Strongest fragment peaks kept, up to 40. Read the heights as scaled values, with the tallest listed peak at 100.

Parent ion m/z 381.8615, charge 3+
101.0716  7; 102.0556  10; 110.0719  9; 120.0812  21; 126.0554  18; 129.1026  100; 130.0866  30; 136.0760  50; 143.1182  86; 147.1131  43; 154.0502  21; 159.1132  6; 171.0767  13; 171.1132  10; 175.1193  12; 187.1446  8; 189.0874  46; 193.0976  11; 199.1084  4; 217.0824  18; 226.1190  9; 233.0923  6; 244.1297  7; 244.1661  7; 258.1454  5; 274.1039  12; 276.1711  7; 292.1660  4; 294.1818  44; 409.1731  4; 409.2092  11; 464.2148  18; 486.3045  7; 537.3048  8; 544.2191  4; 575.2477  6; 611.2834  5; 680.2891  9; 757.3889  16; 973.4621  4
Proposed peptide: AVSEGYKDFK
Estimated confidence: 0.99
Modified residues: none
Calculated mass: 1142.5608 Da
Precursor error: +1.6 ppm
Intensity explained: 77%
Precursor neutral mass: 1142.563 Da
Order not shown by the fragments: A1-V2, G5-Y6
Assigned peaks:
102.0556 → imm. E
120.0812 → imm. F
129.1026 → y1-H2O
130.0866 → y1-NH3
136.0760 → imm. Y
143.1182 → a2
147.1131 → y1
171.1132 → b2
189.0874 → internal-SE-CO
217.0824 → internal-SE
244.1297 → internal-KD
258.1454 → b3
274.1039 → internal-SEG
276.1711 → y2-H2O
292.1660 → internal-YK
294.1818 → y2
409.2092 → y3
464.2148 → internal-GYKD
537.3048 → y4
757.3889 → y6
973.4621 → y8

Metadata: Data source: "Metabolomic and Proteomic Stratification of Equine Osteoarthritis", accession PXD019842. The sample was sourced from Equus caballus. Recorded for this sample: material: synovial fluid; extract: native (no depletion). The peptides result from digestion with trypsin. The data come from Q Exactive.